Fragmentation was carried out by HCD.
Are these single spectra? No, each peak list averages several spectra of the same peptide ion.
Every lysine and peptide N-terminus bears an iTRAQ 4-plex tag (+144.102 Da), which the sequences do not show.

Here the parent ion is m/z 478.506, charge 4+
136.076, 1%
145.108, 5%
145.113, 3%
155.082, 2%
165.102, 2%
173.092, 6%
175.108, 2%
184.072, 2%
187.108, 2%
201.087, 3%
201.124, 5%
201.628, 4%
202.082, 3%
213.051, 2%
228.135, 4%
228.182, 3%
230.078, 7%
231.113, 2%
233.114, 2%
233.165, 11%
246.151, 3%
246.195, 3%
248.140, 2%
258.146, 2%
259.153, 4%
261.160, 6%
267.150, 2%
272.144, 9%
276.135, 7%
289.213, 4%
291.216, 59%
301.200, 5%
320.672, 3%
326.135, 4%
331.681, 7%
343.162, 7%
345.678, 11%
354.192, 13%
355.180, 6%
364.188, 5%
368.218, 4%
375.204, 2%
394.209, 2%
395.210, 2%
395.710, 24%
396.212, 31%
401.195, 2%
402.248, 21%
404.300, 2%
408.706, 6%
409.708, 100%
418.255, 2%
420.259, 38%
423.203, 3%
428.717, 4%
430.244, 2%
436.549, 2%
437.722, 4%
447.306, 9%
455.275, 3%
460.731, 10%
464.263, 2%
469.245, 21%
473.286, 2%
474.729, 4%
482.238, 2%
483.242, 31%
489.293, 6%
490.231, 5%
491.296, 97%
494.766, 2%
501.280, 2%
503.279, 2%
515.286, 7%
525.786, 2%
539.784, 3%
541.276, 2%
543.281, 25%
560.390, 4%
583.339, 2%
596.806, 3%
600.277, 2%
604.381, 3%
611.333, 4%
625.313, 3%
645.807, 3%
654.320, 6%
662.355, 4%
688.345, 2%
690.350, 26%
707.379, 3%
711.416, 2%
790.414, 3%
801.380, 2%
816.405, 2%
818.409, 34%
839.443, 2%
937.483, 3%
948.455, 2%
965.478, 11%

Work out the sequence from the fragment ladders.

Precursor at m/z 478.506 and 4+, hence neutral mass 1909.995 Da.

Reading from the C-terminal end, the y series starts at water plus a proton (19.018):
y1 291.216: +272.198 = K(+144.10)
y2 420.259: +129.043 = E
y3 491.296: +71.037 = A
y4 604.381: +113.085 = L/I
Beyond the last y ion, up to the whole peptide (MH+): 1306.62 = a gap (residues unknown)

From the N-terminus, the b series, with one proton (1.007) as its origin:
b1 259.153: +258.146 = N with the terminal +144.10
b2 396.212: +137.059 = H
b3 543.281: +147.069 = F
b4 690.350: +147.069 = F
b5 818.409: +128.059 = Q
b6 965.478: +147.069 = F

From b 965.478, y 604.381 and the neutral mass: 342.15 = a gap (residues unknown)

The steps fix NHFFQF{342.15}LAEK, where a mass stands for residues that they leave open. Leu and Ile weigh the same, so both are written L.

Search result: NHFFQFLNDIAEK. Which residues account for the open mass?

LND weighs 342.154, for the gap of 342.15.
The whole peptide comes to 1909.993 Da, against 1909.995 measured.

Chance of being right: 99%
Marked peaks: 291.216 is y1, 420.259 is y2, 491.296 is y3, 246.151 is y3^2+, 604.381 is y4, 611.333 is y9^2+, 259.153 is b1, 396.212 is b2, 543.281 is b3, 272.144 is b3^2+, 690.350 is b4, 345.678 is b4^2+, 818.409 is b5, 409.708 is b5^2+, 965.478 is b6, 483.242 is b6^2+, 539.784 is b7^2+, 596.806 is b8^2+, 654.320 is b9^2+, 402.248 is y2-18, 201.628 is y2-18^2+, 473.286 is y3-18, 801.380 is b5-17, 401.195 is b5-17^2+, 948.455 is b6-17, 474.729 is b6-17^2+, 645.807 is b9-17^2+, 368.218 is a2, 515.286 is a3, 662.355 is a4, 790.414 is a5, 937.483 is a6, 173.092 is internal AE-28, 201.087 is internal AE, 202.082 is internal ND-28, 228.135 is internal LN, 230.078 is internal ND, 233.165 is internal FL-28, 248.140 is internal FQ-28, 261.160 is internal FL, 276.135 is internal FQ, 343.162 is internal LND, 375.204 is internal FLN, 423.203 is internal FFQ, 490.231 is internal FLND, 145.108 is intact tag